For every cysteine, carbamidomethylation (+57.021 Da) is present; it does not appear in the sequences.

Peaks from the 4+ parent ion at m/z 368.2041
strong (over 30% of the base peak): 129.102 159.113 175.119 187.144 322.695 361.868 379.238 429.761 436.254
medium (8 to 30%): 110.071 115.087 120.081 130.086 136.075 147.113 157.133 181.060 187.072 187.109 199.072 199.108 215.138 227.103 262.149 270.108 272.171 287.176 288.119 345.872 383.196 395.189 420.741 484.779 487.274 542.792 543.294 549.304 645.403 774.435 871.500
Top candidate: ADTLTPPEVDRKK (confidence 99%)
Molecular formula: C63H108N18O22
Bonds covered: 6 of 12
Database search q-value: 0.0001
Source protein: Septin-4 (Septin4, P28661)
Residues: 291-303
Peak assignments: 147.113: y1+, 645.403: y5+, 871.500: y7+, 436.254: y7++, 484.779: y8++, 187.072: b2+, 288.119: b3+, 129.102: y1-H2O+, 130.086: y1-NH3+, 270.108: b3-H2O+, 383.196: b4-H2O+

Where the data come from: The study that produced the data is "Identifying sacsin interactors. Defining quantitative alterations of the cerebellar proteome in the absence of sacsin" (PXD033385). Species in the dataset: Homo sapiens and Mus musculus. Proteins were subjected to digestion with trypsin. Ions fragmented via HCD.